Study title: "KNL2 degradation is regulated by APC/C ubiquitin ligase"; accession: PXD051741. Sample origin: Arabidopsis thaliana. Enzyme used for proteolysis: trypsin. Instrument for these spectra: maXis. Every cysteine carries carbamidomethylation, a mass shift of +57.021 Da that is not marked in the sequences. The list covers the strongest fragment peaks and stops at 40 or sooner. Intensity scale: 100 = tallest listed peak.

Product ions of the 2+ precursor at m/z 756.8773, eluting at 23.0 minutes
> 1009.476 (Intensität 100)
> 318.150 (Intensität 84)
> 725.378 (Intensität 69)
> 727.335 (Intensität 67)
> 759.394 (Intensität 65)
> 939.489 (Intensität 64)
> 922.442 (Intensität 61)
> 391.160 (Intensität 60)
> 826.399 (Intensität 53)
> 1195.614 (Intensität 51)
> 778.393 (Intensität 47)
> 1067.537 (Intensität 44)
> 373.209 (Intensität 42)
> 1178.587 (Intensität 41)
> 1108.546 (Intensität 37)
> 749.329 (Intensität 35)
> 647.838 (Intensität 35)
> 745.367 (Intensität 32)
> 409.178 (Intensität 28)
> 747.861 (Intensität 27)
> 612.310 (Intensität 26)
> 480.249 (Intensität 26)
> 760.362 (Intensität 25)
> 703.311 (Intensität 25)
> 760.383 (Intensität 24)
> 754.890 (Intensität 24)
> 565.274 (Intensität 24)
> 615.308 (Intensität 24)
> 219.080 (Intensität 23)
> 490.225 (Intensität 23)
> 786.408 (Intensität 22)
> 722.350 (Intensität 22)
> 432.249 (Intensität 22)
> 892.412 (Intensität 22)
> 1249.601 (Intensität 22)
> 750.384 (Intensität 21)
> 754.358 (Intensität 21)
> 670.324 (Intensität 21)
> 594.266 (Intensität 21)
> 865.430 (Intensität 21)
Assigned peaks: 612.310 is y5 | 727.335 is y6 | 826.399 is y7 | 939.489 is y8 | 1067.537 is y9 | 1195.614 is y10 | 647.838 is y11 2+ | 219.080 is b2 | 318.150 is b3 | 786.408 is b7 | 1178.587 is y10-NH3 | 670.324 is b6-NH3 | 747.861 is p-H2O 2+
Shortlist:
1) M(+15.99)AVQQLVDEHQAK - secure
Mods: oxidation on M1 | Chemical formula: C63H105N19O22S | Precursor mass error: -0.1 ppm | Backbone bonds with an ion: 7 of 12 | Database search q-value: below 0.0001 | Observed mass: 1511.740 Da | Stretches of unproven order: M1-A2, E9-K13